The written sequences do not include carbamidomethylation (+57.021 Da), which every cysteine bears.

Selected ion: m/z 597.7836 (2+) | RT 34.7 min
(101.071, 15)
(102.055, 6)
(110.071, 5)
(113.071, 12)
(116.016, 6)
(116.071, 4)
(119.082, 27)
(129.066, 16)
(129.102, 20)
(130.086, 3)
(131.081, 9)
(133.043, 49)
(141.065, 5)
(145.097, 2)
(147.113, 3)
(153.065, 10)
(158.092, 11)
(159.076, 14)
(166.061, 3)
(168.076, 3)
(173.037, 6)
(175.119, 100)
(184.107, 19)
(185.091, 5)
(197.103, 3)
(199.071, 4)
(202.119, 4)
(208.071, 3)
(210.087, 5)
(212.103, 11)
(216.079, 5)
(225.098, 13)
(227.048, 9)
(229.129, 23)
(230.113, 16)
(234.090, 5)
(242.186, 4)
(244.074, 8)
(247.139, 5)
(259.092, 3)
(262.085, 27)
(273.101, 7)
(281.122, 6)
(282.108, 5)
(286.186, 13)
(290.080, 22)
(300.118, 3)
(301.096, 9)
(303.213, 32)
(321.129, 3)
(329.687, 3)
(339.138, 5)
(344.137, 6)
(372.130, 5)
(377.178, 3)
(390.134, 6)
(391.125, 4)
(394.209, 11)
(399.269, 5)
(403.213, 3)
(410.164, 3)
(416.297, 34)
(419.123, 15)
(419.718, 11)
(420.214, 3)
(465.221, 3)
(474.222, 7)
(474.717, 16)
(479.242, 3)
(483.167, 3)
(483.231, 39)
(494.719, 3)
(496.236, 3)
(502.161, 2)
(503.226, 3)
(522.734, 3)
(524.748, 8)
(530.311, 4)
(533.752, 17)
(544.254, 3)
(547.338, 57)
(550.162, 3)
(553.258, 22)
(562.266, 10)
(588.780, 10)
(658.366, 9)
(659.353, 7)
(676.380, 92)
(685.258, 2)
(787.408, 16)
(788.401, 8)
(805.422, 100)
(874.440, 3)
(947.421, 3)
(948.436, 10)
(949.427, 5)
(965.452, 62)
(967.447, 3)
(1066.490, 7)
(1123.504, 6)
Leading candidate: AGTCEEMIKR (prob. 0.50); else AGTCEEMLKR (prob. 0.50)
Precursor neutral mass: 1193.553 Da
Explained peaks for the leading candidate: {"a2": 101.071, "immonium E": 102.055, "b2": 129.066, "internal-GT-CO": 131.081, "immonium C(cam)": 133.043, "internal-GT-H2O": 141.065, "y1-NH3": 158.092, "internal-GT": 159.076, "y1": 175.119, "a3": 202.119, "b3-H2O": 212.103, "b3": 230.113, "internal-TC-CO": 234.090, "internal-IK": 242.186, "internal-TC-H2O": 244.074, "internal-EE": 259.092, "internal-TC": 262.085, "y2-NH3": 286.186, "internal-CE": 290.080, "y2": 303.213, "y5-H2O^2+": 329.687, "b4-H2O": 372.130, "internal-EEM": 390.134, "internal-TCE": 391.125, "y6-H2O^2+": 394.209, "y3-NH3": 399.269, "y6^2+": 403.213, "y3": 416.297, "internal-CEE": 419.123, "y7-H2O^2+": 474.222, "y7-NH3^2+": 474.717, "y7^2+": 483.231, "y8-H2O^2+": 524.748, "y4-NH3": 530.311, "y8^2+": 533.752, "y4": 547.338, "internal-CEEM": 550.162, "y9-H2O^2+": 553.258, "y9^2+": 562.266, "prec-H2O^2+": 588.780, "y5-H2O": 658.366, "y5-NH3": 659.353, "y5": 676.380, "y6-H2O": 787.408, "y6-NH3": 788.401, "y6": 805.422, "y7": 965.452, "y8": 1066.490}

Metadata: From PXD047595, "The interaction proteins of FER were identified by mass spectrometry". Species of origin: Arabidopsis thaliana. Digest: trypsin. Instrument and fragmentation method: Q Exactive Plus, HCD.